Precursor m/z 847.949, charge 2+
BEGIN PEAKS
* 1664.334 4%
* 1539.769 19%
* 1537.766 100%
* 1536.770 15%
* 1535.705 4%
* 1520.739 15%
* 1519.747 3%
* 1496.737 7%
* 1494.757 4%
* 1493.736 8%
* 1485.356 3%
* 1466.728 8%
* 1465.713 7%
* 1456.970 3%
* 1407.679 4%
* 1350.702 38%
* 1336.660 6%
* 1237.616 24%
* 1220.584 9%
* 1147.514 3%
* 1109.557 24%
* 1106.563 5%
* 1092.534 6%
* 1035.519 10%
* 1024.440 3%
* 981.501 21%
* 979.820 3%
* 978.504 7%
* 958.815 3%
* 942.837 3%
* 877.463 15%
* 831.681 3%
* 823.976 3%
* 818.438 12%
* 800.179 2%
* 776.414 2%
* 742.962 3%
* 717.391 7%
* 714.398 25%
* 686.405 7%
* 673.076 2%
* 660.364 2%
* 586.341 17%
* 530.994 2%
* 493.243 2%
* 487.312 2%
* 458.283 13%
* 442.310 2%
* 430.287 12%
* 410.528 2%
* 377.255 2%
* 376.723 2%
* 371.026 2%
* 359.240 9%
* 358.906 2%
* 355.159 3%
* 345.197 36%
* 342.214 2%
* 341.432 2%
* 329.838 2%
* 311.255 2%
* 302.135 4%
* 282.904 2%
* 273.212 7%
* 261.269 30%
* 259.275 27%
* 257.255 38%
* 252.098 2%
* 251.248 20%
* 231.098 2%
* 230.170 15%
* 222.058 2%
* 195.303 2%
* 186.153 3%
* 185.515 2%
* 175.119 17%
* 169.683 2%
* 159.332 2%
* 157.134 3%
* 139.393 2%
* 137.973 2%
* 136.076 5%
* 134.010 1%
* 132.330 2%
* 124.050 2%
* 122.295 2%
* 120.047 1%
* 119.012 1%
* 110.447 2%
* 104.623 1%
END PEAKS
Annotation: y1 +R 175.119; y3 +AI 359.240; y6 +ATE 660.364; y7 +G 717.391; y8 +T 818.438; y9 +Y 981.501; y10 +Q 1109.557; y11 +Q 1237.616; y12 +I 1350.702; b1 +(+229.16)-D 345.197; b2 +I 458.283; b3 +Q 586.341; b4 +Q 714.398; b5 +Y 877.463; b6 +T 978.504; b8 +GA 1106.563; b10 +TE 1336.660; y3-NH3 342.214; y10-NH3 1092.534; y11-NH3 1220.584; a2 430.287; a4 686.405; int. TE 231.098; int. ATE 302.135; immonium Y 136.076; intact tag 230.170
Suggested sequence: (+229.16)-DIQQYTGATEAIR, probability 99%
Monoisotopic mass: 1693.8838 Da; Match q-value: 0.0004; Measured neutral mass: 1693.883 Da

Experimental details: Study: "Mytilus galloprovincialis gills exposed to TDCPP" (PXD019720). This one is from Mytilus galloprovincialis. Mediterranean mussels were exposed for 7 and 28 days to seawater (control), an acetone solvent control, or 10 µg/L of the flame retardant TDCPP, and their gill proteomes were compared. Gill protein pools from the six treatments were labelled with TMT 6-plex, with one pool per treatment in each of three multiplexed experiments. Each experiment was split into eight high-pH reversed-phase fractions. Digested with trypsin. Measurements were performed with LTQ Orbitrap Elite as the instrument.